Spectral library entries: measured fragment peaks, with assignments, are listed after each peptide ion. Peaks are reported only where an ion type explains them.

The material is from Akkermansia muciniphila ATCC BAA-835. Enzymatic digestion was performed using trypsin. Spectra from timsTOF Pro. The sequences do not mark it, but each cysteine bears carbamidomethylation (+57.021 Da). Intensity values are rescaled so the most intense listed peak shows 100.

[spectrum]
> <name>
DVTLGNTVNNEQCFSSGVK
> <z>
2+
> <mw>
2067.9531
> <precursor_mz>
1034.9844
m/e	Relative [%]	assignment
303.20	1	y3
316.15	4	b3
390.23	1	y4
411.22	5	b4-H2O
468.25	1	b5-H2O
477.26	3	y5
624.33	3	y6
684.31	5	b7-NH3
701.35	6	b7
782.40	9	b8-H2O
784.36	3	y7
800.41	3	b8
820.86	1	y15++
912.42	1	y8
919.43	1	y17-NH3++
1269.56	3	y11
1854.87	12	y17
2068.96	100	p
How sure: confident, 99%

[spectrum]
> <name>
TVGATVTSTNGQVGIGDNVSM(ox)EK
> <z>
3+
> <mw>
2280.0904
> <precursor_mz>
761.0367
m/e	Relative [%]	assignment
258.15	9	b3
311.17	5	b4-H2O
329.18	8	b4
360.15	3	int(STNG)
386.16	3	int(GDNV)
412.22	10	b5-H2O
423.19	6	y3
430.23	11	b5
501.30	4	a6
510.22	29	y4
511.29	19	b6-H2O
529.29	22	b6
609.29	9	y5
612.33	9	b7-H2O
630.34	13	b7
675.31	3	y13++
699.37	7	b8-H2O
717.37	5	b8
723.33	14	y6
755.36	4	p-NH3+++
774.36	5	y7-CH4SO
800.42	11	b9-H2O
818.42	7	b9
831.38	11	y8-CH4SO
838.36	20	y7
877.37	3	y8-H2O
878.35	4	y8-NH3
895.38	100	y8
914.45	5	b10-H2O
932.46	7	b10
944.46	5	y9-CH4SO
971.47	5	b11-H2O
989.49	20	b11
1001.49	8	y10-CH4SO
1008.46	33	y9
1065.49	83	y10
1099.53	21	b12-H2O
1100.52	6	b12-NH3
1117.55	7	b12
1164.55	42	y11
1199.58	6	b13-NH3
1216.61	21	b13
1256.61	11	b14-NH3
1273.64	32	b14
1332.61	4	y13-NH3
1368.71	4	b15-H2O
1386.72	4	b15
1651.76	5	y16
1734.79	9	y17-H2O
1752.80	8	y17
1771.88	5	b19
1833.84	8	y18-H2O
1851.88	4	y18
2062.97	11	y21-H2O
2080.97	7	y21
How sure: confident, 99%